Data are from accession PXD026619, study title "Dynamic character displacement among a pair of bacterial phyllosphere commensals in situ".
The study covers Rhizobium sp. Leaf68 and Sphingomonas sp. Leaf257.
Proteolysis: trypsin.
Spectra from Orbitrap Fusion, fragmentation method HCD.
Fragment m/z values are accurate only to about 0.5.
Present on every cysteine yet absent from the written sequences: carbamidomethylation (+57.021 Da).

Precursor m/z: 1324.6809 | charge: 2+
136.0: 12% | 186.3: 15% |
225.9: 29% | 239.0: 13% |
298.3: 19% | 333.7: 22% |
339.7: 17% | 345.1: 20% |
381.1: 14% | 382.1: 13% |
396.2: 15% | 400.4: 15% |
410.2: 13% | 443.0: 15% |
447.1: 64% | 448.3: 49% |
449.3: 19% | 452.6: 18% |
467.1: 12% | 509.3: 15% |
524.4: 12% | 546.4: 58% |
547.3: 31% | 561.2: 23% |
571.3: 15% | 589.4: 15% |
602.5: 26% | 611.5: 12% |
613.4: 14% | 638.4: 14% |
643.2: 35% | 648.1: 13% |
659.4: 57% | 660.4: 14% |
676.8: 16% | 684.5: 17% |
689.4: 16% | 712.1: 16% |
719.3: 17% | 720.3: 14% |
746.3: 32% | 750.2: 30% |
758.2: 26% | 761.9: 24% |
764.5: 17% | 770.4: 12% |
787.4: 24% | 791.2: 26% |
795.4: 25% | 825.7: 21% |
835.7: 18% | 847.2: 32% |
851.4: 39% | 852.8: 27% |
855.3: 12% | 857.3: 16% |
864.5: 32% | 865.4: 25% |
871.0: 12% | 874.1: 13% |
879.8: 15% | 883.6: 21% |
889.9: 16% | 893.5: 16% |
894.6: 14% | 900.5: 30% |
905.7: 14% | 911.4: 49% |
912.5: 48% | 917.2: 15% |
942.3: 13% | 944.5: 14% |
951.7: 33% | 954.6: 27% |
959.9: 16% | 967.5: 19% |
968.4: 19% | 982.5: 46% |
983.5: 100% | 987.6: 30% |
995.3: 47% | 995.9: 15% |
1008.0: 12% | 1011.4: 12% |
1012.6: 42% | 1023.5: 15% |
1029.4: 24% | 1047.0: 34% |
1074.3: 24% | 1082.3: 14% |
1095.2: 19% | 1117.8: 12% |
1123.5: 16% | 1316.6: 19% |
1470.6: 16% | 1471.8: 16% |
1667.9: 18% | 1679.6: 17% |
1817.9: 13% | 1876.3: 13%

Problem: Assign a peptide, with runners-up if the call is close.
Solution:
#1 ATATTGTGIHAPVQPSEELGAIVGNEK (confident)

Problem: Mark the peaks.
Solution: 447.1 [y4]; 546.4 [y5]; 659.4 [y6]; 787.4 [y8]; 900.5 [y9]; 1029.4 [y10]; 1470.6 [y14]; 345.1 [b4]; 911.4 [b10]; 982.5 [b11]; 770.4 [y8-NH3]; 1012.6 [y10-NH3]; 746.3 [a9 or b16²⁺]; 660.4 [y6+i]; 1471.8 [y14+i]

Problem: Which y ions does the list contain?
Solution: y4, y5, y6, y8, y9, y10 and y14.

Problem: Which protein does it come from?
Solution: DM2 domain-containing protein (HKX05_07450, A0A147JBK9, Sphingomonas sanguinis), residues 2 to 28.

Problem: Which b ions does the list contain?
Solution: b4, b10 and b11.

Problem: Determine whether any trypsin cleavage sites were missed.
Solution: Zero.